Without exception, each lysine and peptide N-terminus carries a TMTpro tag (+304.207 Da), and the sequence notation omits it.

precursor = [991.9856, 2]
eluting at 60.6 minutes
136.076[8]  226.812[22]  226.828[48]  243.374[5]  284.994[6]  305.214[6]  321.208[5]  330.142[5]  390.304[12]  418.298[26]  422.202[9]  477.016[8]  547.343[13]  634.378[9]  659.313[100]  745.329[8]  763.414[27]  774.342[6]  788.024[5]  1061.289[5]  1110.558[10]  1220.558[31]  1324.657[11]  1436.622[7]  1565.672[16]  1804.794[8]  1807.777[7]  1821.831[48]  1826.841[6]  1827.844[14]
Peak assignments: 136.076 Y immonium | 305.214 cleaved tag | 390.304 a1 | 418.298 b1 | 422.202 y3-NH3 | 547.343 b2 | 634.378 b3 | 659.313 y5 | 763.414 b4 | 774.342 y6 | 1110.558 b7 | 1220.558 y10 | 1324.657 b9 | 1436.622 y12 | 1565.672 y13
Match: IESEPSYVDGYYTR
Assignment confidence: almost certain
Also possible: none
Modifications: only the fixed ones
Monoisotopic mass: 1981.9594 Da
Precursor mass error: -1.4 ppm
Backbone bonds with an ion: 7 of 13
Source protein: Uncharacterized protein (Bd3355, Q6MI24)
Neutral mass: 1981.957 Da

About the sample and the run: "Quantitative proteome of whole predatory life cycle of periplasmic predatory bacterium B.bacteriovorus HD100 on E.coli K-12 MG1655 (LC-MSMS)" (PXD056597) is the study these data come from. The sample was obtained from Bdellovibrio bacteriovorus HD100. The sample: strain: HD100 and K-12 MG1655; material: cell pellet; genotype: wild type; medium: Ca/HEPES buffer. Digested with trypsin. Acquisition instrument: Orbitrap Fusion Lumos.